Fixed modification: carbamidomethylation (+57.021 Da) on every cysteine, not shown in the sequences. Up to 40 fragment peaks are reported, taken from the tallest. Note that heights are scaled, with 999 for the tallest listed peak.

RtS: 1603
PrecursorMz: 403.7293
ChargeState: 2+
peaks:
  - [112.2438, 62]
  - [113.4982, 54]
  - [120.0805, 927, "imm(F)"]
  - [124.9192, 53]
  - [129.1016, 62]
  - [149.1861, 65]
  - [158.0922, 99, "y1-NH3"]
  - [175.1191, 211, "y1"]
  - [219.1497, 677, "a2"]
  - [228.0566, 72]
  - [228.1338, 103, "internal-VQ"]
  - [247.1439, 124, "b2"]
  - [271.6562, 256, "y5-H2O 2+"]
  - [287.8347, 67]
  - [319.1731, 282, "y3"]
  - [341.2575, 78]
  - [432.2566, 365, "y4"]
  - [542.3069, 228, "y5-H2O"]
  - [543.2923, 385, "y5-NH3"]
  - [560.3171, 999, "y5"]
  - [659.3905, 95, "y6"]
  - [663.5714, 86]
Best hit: FVQLSGR
Est. probability: 0.99
Modifications: none
Error: -0.7 ppm
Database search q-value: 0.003
From protein: Kelch domain-containing protein 10 (KLHDC10, Q6PID8)
Protein positions: 45-51
Measured neutral mass: 805.444 Da

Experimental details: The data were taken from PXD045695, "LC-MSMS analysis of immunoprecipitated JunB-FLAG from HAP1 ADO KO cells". The sample is from Homo sapiens. The sample: strain: HAP1; material: cells; genotype: ADO knockout, transfected with JUNB-FLAG plasmid; health: chronic myelogenous leukemia derived cell line; treatment: non-targeting control siRNA; dose: 25 nM siRNA; medium: IMDM; extract: JUNB-FLAG immunoprecipitation (Flag-Trap), Arg-C digest. Which instrument and fragmentation? Orbitrap Eclipse and HCD.